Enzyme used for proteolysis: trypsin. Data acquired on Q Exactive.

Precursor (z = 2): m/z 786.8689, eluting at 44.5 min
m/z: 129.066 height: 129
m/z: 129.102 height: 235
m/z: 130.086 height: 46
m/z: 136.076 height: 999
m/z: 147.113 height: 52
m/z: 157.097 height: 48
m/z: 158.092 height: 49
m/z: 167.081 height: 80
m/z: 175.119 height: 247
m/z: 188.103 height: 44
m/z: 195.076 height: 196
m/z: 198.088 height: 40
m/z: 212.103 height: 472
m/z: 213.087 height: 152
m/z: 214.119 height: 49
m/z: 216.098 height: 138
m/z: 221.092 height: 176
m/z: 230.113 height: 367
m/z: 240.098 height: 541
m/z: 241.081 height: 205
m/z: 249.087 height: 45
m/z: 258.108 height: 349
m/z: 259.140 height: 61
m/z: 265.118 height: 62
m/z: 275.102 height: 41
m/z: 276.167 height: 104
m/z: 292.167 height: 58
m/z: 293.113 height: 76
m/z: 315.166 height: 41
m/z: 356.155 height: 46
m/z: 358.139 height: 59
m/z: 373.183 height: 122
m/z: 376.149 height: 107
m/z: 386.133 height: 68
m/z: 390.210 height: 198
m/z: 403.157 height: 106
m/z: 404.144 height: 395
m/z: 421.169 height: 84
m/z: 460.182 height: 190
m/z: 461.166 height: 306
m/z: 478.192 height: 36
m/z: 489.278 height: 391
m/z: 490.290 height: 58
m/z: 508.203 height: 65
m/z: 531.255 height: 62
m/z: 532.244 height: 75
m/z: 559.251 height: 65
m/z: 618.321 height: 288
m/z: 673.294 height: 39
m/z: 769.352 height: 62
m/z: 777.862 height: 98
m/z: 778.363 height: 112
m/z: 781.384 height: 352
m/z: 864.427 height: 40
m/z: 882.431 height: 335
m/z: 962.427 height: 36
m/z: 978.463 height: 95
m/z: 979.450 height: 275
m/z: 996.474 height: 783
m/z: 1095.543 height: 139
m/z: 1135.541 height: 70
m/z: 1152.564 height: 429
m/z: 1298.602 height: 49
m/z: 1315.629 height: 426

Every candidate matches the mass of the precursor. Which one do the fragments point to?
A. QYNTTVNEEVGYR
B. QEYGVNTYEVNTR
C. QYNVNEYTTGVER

Answer: B

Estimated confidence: 99%
Fragment assignments:
129.10 int(GV-CO)
136.08 imm(Y)
157.10 int(GV)
158.09 y1-NH3
175.12 y1
188.10 int(NT-CO)
198.09 int(NT-H2O)
214.12 int(VN)
216.10 int(NT)
221.09 int(YG)
230.11 a2
240.10 b2-H2O
241.08 b2-NH3
258.11 b2
259.14 y2-NH3
265.12 int(TY)
275.10 int(EY-H2O)
276.17 y2
293.11 int(EY)
315.17 int(VNT)
373.18 y3-NH3
390.21 y3
403.16 b3-H2O
404.14 b3-NH3
421.17 b3
460.18 b4-H2O
461.17 b4-NH3
478.19 b4
489.28 y4
508.20 int(NTYE)
559.25 b5-H2O
618.32 y5
673.29 b6-H2O
777.86 precursor-H2O^2
778.36 precursor-H2O^2 iso1
781.38 y6
864.43 y7-H2O
882.43 y7
978.46 y8-H2O
979.45 y8-NH3
996.47 y8
1095.54 y9
1135.54 y10-NH3
1152.56 y10
1298.60 y11-NH3
1315.63 y11